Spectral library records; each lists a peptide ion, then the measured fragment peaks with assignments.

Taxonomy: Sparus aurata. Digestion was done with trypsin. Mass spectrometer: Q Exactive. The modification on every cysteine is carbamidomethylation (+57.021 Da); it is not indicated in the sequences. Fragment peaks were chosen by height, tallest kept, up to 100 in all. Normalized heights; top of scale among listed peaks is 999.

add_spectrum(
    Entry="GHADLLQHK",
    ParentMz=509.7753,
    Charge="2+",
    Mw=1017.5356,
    mass=[71.069, 72.082, 74.061, 83.061, 84.045, 84.082, 86.097, 87.056, 87.358, 101.072, 101.108, 102.056, 104.053, 105.067, 110.072, 115.087, 122.072, 129.066, 129.103, 130.087, 136.076, 138.066, 143.118, 147.113, 150.067, 155.082, 156.077, 157.097, 159.113, 166.062, 167.093, 175.119, 178.061, 187.108, 195.088, 201.087, 201.124, 209.104, 221.104, 237.099, 238.130, 242.150, 248.115, 249.099, 266.125, 266.162, 284.172, 290.165, 300.156, 346.115, 355.233, 377.192, 381.152, 386.215, 394.220, 395.203, 405.206, 407.204, 412.230, 413.240, 417.217, 419.203, 420.197, 422.992, 428.210, 445.728, 459.196, 466.242, 467.221, 478.769, 481.267, 483.253, 490.251, 492.258, 494.236, 500.770, 501.269, 525.316, 541.299, 550.299, 564.281, 572.283, 579.325, 589.312, 598.805, 607.320, 619.254, 620.390, 638.398, 650.364, 678.359, 697.371, 700.341, 735.375, 753.428, 806.454, 807.441, 824.394, 824.464, 1055.797],
    height=[12, 111, 27, 13, 84, 207, 131, 20, 12, 69, 26, 42, 12, 11, 603, 15, 91, 15, 188, 90, 23, 12, 30, 194, 87, 19, 69, 15, 15, 47, 324, 32, 318, 12, 999, 17, 13, 24, 24, 15, 22, 14, 72, 33, 181, 155, 239, 13, 39, 21, 15, 15, 108, 39, 54, 48, 15, 16, 41, 26, 17, 22, 12, 19, 42, 37, 26, 33, 18, 65, 61, 21, 11, 155, 72, 23, 26, 51, 20, 13, 17, 25, 28, 17, 12, 95, 12, 12, 64, 18, 48, 13, 30, 50, 66, 17, 15, 13, 155, 11],
    label=["", "", "", "", "Q-NH3 immonium", "K-NH3 immonium", "L/I immonium", "", "", "Q immonium", "K immonium", "", "", "", "H immonium", "", "", "", "y1-H2O", "y1-NH3", "", "", "", "y1", "", "", "", "", "", "", "a2", "", "", "", "b2", "", "", "internal HA", "", "", "a3", "internal LQ", "b3-H2O", "", "b3", "y2-H2O", "y2", "", "internal ADL", "", "internal LLQ", "", "b4", "", "y3-H2O", "y3-NH3", "", "", "y3", "internal ADLL", "", "", "", "", "b8-NH3++", "", "", "a5", "", "", "y8++", "", "", "", "b5", "precursor-H2O++", "precursor-H2O++ isotope", "y4", "", "", "", "", "a6", "b6-H2O", "", "b6", "", "", "y5", "", "", "", "", "b7", "y6", "y7-H2O", "y7-NH3", "", "y7", ""]
)
Confidence: high

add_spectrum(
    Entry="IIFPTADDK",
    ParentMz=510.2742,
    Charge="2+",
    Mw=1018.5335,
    mass=[70.760, 70.909, 72.081, 82.518, 84.709, 86.097, 88.635, 92.490, 110.071, 120.081, 125.925, 129.102, 130.064, 135.934, 144.407, 147.112, 149.731, 155.081, 160.817, 190.879, 191.680, 199.180, 214.669, 227.175, 262.138, 263.891, 279.336, 299.306, 323.654, 373.886, 385.172, 448.203, 472.044, 479.947, 530.502, 553.782, 646.301],
    height=[77, 72, 162, 78, 74, 999, 67, 215, 153, 85, 77, 99, 85, 75, 74, 117, 67, 86, 80, 85, 84, 389, 99, 181, 161, 68, 72, 81, 89, 70, 82, 81, 73, 78, 81, 76, 124],
    label=["", "", "", "", "", "L/I immonium", "", "", "", "F immonium", "", "y1-H2O", "", "", "", "y1", "", "", "", "", "", "a2", "", "b2", "y2", "", "", "", "y6++", "", "internal PTAD", "y4", "", "", "", "", "y6"]
)
Confidence: high